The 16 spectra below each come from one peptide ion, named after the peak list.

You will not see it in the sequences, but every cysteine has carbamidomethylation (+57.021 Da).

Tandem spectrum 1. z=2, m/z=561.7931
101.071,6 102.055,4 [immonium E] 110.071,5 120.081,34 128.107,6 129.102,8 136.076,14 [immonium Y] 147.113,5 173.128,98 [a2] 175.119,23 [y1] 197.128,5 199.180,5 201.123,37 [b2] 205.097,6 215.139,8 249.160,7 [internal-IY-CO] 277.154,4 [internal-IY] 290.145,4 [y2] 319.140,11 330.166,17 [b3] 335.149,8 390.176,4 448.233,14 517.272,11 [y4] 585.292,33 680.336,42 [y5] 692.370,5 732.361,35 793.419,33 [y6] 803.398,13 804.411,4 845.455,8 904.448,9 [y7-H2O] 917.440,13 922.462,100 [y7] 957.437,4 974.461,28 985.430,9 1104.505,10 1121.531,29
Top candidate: TVEIYNIDR
Match probability: 99%

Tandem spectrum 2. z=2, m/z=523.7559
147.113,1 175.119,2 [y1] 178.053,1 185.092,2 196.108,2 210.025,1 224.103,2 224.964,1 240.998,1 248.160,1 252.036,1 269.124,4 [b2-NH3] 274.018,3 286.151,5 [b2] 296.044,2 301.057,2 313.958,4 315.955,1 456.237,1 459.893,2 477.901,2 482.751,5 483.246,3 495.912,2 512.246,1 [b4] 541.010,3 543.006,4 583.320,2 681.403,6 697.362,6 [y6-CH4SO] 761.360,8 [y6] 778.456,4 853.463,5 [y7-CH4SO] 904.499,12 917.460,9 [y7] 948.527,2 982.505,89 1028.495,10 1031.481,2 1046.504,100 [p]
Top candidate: ERPEVM[+15.9949]NR
Match probability: 90%

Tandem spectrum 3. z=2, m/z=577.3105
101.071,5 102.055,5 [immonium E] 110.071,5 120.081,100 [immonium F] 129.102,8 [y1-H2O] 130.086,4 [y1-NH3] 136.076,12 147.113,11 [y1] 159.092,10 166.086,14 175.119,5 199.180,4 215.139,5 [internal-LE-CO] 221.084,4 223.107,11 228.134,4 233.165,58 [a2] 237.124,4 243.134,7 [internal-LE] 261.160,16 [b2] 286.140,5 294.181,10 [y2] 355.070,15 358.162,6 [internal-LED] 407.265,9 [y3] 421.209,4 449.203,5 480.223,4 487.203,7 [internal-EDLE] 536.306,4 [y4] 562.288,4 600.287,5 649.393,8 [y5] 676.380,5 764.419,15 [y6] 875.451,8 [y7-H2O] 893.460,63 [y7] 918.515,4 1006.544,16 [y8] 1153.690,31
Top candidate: FLEDLELFK
Match probability: 99%

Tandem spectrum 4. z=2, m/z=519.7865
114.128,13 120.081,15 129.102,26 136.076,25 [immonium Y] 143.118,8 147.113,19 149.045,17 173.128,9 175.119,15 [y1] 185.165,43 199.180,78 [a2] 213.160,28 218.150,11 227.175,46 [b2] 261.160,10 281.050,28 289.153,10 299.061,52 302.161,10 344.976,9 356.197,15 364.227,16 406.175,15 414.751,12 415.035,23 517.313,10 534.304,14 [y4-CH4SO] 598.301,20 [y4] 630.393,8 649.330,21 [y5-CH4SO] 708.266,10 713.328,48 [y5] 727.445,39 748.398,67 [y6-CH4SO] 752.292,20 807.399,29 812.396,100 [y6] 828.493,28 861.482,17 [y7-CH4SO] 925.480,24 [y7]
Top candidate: ILVDYM[+15.9949]LR
Match probability: 99%

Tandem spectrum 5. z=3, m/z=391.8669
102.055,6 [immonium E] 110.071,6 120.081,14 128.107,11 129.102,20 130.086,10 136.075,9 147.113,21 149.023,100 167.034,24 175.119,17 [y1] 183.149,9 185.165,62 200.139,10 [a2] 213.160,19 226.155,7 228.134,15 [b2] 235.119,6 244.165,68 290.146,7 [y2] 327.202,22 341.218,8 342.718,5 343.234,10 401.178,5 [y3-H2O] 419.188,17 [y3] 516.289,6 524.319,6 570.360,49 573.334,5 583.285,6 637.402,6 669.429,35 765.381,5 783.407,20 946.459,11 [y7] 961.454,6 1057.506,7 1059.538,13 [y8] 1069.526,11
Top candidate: NLREELEDR
Match probability: 90%
Alternatives: NVLQSNVEDR, 10%

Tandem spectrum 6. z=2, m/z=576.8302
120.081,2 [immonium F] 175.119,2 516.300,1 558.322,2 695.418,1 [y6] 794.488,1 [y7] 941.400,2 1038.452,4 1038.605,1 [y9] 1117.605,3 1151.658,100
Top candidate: NPFVANHLLK
Match probability: 90%

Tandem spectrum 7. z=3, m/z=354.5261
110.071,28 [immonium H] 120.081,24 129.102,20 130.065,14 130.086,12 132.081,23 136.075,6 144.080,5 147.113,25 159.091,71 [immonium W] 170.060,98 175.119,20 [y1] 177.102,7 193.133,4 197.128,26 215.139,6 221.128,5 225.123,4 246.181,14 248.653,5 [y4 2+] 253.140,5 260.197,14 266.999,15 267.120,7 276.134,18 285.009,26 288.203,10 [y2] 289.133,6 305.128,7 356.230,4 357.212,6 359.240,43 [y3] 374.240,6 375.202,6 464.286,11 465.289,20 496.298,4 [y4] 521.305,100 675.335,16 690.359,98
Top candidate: HLEWHALR
Match probability: 98%

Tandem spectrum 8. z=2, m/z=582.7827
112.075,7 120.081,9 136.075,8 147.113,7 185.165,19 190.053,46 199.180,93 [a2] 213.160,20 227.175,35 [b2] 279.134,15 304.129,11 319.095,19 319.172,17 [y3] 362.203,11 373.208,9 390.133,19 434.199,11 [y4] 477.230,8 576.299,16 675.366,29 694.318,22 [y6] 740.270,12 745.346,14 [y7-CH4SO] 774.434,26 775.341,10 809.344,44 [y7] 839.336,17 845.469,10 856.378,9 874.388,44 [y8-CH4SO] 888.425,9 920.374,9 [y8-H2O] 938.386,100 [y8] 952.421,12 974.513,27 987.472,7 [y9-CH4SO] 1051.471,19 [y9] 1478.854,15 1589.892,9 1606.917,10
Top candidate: LLEDIM[+15.9949]DGSR
Match probability: 99%

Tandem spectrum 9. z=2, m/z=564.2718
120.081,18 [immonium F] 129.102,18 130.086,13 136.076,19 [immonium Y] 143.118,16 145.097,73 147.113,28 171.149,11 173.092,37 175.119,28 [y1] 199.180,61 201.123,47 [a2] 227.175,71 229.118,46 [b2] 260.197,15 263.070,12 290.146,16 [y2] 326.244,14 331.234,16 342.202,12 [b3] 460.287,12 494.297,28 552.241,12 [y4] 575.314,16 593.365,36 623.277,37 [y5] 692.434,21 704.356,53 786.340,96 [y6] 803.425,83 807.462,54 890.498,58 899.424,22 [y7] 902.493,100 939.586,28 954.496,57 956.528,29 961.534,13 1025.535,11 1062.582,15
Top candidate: DLIYAFDDR
Match probability: 99%

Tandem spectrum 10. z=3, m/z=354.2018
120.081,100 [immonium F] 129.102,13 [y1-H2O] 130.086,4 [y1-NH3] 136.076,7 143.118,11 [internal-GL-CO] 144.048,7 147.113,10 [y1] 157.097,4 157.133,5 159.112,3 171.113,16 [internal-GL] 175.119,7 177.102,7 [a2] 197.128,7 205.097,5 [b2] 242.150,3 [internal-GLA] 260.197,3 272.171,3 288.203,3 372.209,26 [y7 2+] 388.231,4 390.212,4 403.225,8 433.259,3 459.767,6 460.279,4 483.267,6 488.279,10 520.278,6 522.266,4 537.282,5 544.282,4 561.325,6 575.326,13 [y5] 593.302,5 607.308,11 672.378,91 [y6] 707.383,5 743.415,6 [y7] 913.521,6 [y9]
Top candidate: FGLAPSANRK
Match probability: 99%

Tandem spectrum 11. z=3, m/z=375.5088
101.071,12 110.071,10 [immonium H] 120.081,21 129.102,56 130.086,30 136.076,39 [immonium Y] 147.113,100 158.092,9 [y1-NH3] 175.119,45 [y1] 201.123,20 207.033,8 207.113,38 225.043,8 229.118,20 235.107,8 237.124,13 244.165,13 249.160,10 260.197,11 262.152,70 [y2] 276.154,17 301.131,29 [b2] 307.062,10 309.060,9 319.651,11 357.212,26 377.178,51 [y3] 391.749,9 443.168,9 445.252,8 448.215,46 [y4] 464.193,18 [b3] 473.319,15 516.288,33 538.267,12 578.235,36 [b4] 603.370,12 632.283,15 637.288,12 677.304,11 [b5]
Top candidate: YHYNVADSR
Match probability: 99%

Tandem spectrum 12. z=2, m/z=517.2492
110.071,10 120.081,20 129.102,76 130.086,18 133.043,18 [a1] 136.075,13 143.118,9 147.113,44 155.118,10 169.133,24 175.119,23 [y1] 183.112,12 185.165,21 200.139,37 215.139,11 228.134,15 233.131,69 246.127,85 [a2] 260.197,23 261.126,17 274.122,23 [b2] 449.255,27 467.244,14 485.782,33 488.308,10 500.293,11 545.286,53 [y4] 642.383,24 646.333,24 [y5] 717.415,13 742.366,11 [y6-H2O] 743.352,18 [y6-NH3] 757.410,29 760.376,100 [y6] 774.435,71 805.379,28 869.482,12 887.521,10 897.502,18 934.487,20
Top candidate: CLNTPCLR
Match probability: 99%

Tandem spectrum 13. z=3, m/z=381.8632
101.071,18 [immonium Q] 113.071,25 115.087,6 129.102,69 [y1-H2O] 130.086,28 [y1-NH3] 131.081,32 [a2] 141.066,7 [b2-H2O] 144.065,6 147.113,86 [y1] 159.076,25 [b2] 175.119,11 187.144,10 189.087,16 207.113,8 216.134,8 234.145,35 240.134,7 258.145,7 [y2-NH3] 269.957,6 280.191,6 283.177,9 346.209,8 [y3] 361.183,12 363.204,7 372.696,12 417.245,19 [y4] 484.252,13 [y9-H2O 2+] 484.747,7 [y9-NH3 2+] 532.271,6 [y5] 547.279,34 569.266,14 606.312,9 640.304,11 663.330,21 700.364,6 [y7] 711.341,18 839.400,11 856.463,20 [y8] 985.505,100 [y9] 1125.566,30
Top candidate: GTERPADAAQK
Match probability: 99%

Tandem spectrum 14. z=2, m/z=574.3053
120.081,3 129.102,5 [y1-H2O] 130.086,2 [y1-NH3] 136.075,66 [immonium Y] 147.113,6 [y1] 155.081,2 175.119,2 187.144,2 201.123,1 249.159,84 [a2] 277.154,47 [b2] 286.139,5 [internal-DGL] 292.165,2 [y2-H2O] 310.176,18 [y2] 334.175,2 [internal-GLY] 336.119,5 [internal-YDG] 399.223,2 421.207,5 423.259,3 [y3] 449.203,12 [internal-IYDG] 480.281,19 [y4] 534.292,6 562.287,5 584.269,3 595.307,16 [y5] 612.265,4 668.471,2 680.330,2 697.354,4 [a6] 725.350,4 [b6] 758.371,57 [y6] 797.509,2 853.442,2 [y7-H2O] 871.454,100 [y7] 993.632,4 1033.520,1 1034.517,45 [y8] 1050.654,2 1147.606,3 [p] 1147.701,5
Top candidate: IYIYDGLYK
Match probability: 99%

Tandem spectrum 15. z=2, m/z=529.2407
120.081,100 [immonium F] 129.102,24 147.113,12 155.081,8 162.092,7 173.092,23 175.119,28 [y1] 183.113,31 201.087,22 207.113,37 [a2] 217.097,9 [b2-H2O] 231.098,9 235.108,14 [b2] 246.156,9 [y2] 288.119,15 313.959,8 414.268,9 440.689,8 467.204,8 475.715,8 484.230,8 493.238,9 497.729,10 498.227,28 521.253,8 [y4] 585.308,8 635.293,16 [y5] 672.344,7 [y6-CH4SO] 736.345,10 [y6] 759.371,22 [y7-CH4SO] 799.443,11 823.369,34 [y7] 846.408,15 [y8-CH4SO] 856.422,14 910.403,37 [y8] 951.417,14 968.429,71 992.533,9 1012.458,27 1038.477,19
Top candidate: FSSTNM[+15.9949]QAR
Match probability: 99%

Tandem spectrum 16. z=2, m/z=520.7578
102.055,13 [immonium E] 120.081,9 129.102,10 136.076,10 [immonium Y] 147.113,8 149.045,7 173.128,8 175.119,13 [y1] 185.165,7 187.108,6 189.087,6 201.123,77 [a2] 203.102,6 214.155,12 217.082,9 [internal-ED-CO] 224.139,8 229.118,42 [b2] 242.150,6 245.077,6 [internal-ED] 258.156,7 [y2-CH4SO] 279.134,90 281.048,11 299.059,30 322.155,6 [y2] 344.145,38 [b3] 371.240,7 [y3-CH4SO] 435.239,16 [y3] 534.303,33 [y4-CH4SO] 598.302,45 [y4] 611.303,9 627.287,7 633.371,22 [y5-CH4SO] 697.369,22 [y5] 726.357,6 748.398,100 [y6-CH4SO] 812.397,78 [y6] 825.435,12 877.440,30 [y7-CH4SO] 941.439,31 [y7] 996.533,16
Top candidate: VEDVYLM[+15.9949]R
Match probability: 99%

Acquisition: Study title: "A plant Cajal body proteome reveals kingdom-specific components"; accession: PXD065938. Source species: Nicotiana benthamiana. The protein sample was treated with trypsin for digestion. Fragments with a clear isotope pattern were recalculated as singly charged ions.